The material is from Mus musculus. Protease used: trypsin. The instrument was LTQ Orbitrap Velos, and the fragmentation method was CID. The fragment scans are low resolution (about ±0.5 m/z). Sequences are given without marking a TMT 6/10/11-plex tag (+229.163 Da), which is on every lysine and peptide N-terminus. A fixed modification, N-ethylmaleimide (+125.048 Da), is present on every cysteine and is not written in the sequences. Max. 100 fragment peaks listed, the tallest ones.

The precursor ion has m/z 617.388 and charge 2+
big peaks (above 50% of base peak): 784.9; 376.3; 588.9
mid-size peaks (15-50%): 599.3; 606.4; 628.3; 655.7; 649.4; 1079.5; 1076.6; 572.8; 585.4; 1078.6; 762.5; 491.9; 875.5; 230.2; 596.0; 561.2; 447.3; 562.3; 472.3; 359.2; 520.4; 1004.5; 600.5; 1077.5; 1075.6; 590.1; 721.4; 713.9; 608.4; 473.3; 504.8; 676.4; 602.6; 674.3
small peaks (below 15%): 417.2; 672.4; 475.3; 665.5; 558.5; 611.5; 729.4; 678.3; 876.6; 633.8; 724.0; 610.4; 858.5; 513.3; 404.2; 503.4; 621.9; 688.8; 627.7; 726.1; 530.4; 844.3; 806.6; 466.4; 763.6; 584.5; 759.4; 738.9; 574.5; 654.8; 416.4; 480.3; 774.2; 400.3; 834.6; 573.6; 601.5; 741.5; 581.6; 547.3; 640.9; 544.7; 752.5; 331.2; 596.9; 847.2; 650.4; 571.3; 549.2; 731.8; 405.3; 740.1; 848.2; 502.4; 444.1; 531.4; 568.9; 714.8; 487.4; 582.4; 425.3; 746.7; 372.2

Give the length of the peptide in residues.
It has 7 residues.

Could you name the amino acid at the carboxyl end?
K (lysine).

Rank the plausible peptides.
GLIDMVK
Estimated confidence: 0.90
Other contenders: -

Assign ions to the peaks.
372.2 → a2
376.3 → y1
400.3 → b2
475.3 → y2
513.3 → b3
606.4 → y3
608.4 → p-H2O++
610.4 → b4-H2O
628.3 → b4
721.4 → y4
741.5 → b5-H2O
759.4 → b5
834.6 → y5
858.5 → b6

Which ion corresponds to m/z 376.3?
At m/z 376.3 the ion is y1, which denotes the last residue (K), charge 1+.